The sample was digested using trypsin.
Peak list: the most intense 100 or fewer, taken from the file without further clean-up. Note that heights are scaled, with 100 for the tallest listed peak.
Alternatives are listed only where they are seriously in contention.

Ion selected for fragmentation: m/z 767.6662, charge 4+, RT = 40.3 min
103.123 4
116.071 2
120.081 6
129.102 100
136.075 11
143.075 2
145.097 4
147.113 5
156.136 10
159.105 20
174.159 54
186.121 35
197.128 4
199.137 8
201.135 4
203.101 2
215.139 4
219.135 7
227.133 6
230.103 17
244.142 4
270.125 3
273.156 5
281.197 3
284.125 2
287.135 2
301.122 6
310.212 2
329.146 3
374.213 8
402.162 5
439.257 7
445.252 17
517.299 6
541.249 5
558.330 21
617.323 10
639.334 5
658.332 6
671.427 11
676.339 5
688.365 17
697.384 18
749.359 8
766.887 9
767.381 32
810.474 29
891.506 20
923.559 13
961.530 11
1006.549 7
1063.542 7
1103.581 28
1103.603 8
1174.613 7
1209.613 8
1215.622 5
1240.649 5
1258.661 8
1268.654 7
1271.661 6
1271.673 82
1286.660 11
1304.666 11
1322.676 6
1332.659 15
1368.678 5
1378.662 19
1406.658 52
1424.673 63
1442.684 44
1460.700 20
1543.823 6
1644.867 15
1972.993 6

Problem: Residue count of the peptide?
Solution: It has 30 residues.

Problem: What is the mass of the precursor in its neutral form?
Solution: Evaluating 4 × (m/z − 1.00728) gives 3066.636 Da.

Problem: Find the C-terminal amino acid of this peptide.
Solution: R, arginine.

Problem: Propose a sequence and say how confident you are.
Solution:
1. SVGKPEVLITANDVTSGKPAPDGYLLAAQR - almost certain, 99%

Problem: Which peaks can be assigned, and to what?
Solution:
136.075 → imm. Y
273.156 → internal SGK
284.125 → internal APD
287.135 → internal TAN
329.146 → internal NDV
374.213 → y3
402.162 → internal TAND
439.257 → internal PEVL
445.252 → y4
558.330 → y5
658.332 → y19 3+
671.427 → y6
697.384 → b7
810.474 → b8
891.506 → y8
923.559 → b9
1006.549 → y9
1103.581 → y10
1174.613 → y11
1271.673 → y12
1543.823 → y15
1644.867 → y16
1972.993 → y19

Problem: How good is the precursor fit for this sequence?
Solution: The m/z should be 767.6660 in theory, so the error is +0.2 ppm.

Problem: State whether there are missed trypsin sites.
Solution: No missed cleavages.

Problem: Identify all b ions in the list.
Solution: b7, b8 and b9.

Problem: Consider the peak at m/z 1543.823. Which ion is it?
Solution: The peak at m/z 1543.823 is y15: the last 15 residues (SGKPAPDGYLLAAQR), charge 1+.